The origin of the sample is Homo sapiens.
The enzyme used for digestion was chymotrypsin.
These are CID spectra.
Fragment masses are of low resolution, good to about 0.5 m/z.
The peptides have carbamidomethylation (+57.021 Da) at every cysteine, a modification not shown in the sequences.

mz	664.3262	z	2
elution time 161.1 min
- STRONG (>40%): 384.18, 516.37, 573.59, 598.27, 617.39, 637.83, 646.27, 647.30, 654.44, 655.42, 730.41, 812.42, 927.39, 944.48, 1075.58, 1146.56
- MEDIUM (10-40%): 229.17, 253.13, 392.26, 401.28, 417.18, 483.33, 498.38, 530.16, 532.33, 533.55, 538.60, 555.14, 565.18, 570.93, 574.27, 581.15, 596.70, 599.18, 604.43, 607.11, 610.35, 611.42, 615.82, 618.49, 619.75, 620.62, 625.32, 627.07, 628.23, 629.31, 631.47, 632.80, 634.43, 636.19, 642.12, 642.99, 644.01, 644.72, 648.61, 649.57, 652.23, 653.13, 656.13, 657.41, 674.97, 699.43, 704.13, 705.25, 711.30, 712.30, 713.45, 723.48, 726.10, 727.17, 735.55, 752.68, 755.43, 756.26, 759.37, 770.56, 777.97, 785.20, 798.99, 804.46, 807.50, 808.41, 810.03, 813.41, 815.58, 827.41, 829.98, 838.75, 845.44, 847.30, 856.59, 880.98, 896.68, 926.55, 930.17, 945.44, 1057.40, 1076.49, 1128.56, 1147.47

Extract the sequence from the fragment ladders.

For the precursor at m/z 664.3262 in charge state 2+, the neutral mass is 1326.638 Da.

The y ions, taken from the C-terminus, build up from water plus a proton (19.018):
y2 253.13: +234.11 = possibly A + Y, or F + S, or H + P, or M(+15.99) + S
y3 384.18: +131.05 = M
y4 483.33: +99.15 = V
y5 598.27: +114.94 = D
y6 711.30: +113.03 = L/I
y7 812.42: +101.12 = T
y8 927.39: +114.97 = D
From the end of the y ladder to the whole peptide (MH+): 400.26 = a stretch that the mass alone does not identify

The b series goes from the N-terminus, and its starting value is a proton (1.007):
b? 401.28: +400.27 = a stretch that the mass alone does not identify
b? 516.37: +115.09 = D
b? 617.39: +101.02 = T
b? 730.41: +113.02 = L/I
b? 845.44: +115.03 = D
b? 944.48: +99.04 = V
b? 1075.58: +131.10 = M
b? 1146.56: +70.98 = A
Gap from the last b ion to MH+ - H2O: 163.07 = Y

Together the steps give <400.27>DTLDVMAY, with each open stretch written as its mass. Leu and Ile weigh the same, so both are written L.

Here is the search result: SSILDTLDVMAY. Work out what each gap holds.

- SSIL: calculated 400.232, observed 400.27
Whole peptide: calculated 1326.638 Da, measured 1326.638.

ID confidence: very strong, 99%
Ions assigned:
253.13	y2
384.18	y3
401.28	b4
483.33	y4
516.37	b5
598.27	y5
617.39	b6
655.42	p-H2O^2+
711.30	y6
730.41	b7
812.42	y7
813.41	y7 13C
827.41	b8-H2O
845.44	b8
927.39	y8
944.48	b9
945.44	b9 13C
1075.58	b10
1076.49	b10 13C
1128.56	b11-H2O
1146.56	b11
1147.47	b11 13C